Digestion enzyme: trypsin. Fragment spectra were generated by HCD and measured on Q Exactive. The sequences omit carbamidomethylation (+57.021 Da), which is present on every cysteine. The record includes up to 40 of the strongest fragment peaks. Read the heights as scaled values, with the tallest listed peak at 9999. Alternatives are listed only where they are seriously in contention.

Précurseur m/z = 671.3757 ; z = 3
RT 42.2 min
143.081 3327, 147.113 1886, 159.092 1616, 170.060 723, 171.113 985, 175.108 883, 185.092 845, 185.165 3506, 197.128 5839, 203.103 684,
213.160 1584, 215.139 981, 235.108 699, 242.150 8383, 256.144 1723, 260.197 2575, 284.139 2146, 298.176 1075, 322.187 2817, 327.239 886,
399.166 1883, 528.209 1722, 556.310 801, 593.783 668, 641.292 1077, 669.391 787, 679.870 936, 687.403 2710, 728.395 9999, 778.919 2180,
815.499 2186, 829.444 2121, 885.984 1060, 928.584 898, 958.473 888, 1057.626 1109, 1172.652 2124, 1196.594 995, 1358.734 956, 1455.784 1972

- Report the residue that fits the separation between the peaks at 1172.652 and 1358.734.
  With a residue mass of 186.079, tryptophan (W) matches the gap of 186.082.

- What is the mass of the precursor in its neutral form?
  Neutral mass = 3 × (m/z − 1.00728) = 2011.105 Da.

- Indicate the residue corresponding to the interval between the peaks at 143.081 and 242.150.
  It works out to 99.069, which fits valine (V) (residue mass 99.068).

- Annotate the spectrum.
  m/z 147.113: y1 +K
m/z 260.197: y2 +L
m/z 687.403: y6
m/z 815.499: y7 +K
m/z 928.584: y8 +I
m/z 1057.626: y9 +E
m/z 1172.652: y10 +D
m/z 1358.734: y11 +W
m/z 679.870: y11 2+
m/z 1455.784: y12 +P
m/z 728.395: y12 2+
m/z 778.919: y13 2+ +T
m/z 829.444: y14 2+ +T
m/z 885.984: y15 2+ +I
m/z 143.081: b2 +AA
m/z 242.150: b3 +V
m/z 669.391: y6-H2O
m/z 171.113: AV internal
m/z 175.108: TT-CO internal
m/z 185.092: TT-H2O internal
m/z 185.165: VI-CO internal
m/z 197.128: IT-H2O internal
m/z 203.103: TT internal
m/z 213.160: VI internal
m/z 215.139: IT internal
m/z 256.144: PW-CO internal
m/z 284.139: PW internal
m/z 399.166: PWD internal
m/z 528.209: PWDE internal
m/z 641.292: PWDEI internal
m/z 159.092: immonium W

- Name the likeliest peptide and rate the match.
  {"AAVITTPWDEIKGEQILK": "99%"}

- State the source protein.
  Zinc-binding GTPase YeiR (yeiR_2, A0AAQ2UBZ6), residues 176 to 193 (not unique: other genes encoding it, 1).